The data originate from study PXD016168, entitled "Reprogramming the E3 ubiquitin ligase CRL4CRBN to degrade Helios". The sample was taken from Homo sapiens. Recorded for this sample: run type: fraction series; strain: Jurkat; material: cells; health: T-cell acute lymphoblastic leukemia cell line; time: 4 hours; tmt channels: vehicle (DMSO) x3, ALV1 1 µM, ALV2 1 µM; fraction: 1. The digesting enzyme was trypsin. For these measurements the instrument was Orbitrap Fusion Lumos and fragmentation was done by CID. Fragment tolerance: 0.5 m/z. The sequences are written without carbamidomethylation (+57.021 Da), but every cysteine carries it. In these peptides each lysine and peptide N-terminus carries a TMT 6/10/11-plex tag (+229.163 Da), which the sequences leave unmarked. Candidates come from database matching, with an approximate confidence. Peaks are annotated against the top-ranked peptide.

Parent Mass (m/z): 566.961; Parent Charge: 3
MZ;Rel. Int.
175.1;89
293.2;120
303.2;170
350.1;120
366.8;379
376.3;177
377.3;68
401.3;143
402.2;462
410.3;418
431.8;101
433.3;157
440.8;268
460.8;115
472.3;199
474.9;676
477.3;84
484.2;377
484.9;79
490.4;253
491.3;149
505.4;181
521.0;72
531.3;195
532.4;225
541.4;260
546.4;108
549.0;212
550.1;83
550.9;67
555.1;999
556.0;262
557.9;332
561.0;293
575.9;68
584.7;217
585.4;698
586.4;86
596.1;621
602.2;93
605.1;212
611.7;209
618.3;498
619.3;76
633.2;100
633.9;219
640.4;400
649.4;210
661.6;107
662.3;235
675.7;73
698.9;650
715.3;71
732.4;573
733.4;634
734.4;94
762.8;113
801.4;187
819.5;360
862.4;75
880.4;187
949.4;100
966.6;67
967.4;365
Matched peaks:
175.1	y1
303.2	y2
402.2	y3
531.3	y4
618.3	y5
733.4	y6
880.4	y7
440.8	y7^2
967.4	y8
557.9	y9^2
472.3	b2
585.4	b3
732.4	b4
819.5	b5
966.6	b6
541.4	b7^2
584.7	b8^2
649.4	b9^2
698.9	b10^2
762.8	b11^2
862.4	y7-18
431.8	y7-18^2
662.3	y11-18^2
801.4	b5-18
474.9	b6-18^2
532.4	b7-18^2
575.9	b8-18^2
640.4	b9-18^2
484.2	y8^2 or b6^2
561.0	parent-18^3
586.4	b3 isotope
619.3	y5 isotope
734.4	y6 isotope
Peptide call: QNLFSFDSEVQR
Estimated probability: 99%
Modifications: only the fixed ones | Calculated monoisotopic mass: 1697.8576 Da | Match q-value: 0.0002 | Taxon: Homo sapiens